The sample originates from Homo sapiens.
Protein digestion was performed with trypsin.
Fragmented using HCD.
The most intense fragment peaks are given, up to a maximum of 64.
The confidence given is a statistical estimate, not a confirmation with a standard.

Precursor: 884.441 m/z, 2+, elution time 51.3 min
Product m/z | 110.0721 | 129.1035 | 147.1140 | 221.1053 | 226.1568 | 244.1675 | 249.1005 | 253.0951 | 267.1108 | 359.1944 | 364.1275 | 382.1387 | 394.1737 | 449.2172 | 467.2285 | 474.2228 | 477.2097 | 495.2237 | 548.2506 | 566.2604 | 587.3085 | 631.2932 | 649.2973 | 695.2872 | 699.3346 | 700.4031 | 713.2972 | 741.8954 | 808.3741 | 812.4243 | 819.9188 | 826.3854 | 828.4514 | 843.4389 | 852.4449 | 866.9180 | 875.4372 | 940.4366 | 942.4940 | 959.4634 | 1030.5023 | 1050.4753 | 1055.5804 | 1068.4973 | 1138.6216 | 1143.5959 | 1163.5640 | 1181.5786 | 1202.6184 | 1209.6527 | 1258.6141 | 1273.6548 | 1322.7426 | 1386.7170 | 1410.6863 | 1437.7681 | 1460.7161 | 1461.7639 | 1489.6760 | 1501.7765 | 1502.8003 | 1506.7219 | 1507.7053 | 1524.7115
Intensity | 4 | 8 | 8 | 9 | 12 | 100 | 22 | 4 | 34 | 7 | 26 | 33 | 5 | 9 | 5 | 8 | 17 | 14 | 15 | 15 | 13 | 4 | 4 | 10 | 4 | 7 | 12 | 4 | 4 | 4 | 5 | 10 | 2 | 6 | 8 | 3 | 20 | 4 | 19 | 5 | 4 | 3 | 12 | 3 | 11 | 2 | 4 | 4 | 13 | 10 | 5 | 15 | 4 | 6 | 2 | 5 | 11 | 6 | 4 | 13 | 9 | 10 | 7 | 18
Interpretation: EHDLAM(+15.99)INQLLDDPK
Match confidence: 0.99
Other contenders: nothing close
Mods: oxidation on M6
Molecular formula: C75H122N20O27S
Theoretical neutral mass: 1766.8509 Da
Intensity explained: 82%
Matched peaks: y2 = 244.1675, b2 = 267.1108, b3 = 382.1387, b3-H2O = 364.1275, b2-H2O = 249.1005, parent-H2O 2+ = 875.4372, y8 = 942.4940, b13 = 1524.7115, b4-H2O = 477.2097, b5-H2O = 548.2506, b5 = 566.2604, y11 = 1273.6548, b4 = 495.2237, y10 = 1202.6184, y5 = 587.3085, y13 = 1501.7765, y2-H2O = 226.1568, b6 = 713.2972, y9 = 1055.5804, y10-CH4SO = 1138.6216, b13-CH4SO = 1460.7161, y11-CH4SO = 1209.6527, b6-H2O = 695.2872, b7 = 826.3854, y1 = 147.1140, y1-H2O = 129.1035, parent-CH4SO 2+ = 852.4449, y4 = 474.2228, y3 = 359.1944, y13-CH4SO = 1437.7681, y14 2+ = 819.9188, a4 = 467.2285, b7-H2O = 808.3741, y12-CH4SO = 1322.7426, b10-H2O = 1163.5640, Imm-H = 110.0721, b10 = 1181.5786, int. HD = 253.0951, b6-CH4SO = 649.2973, b9-H2O = 1050.4753, y7 = 828.4514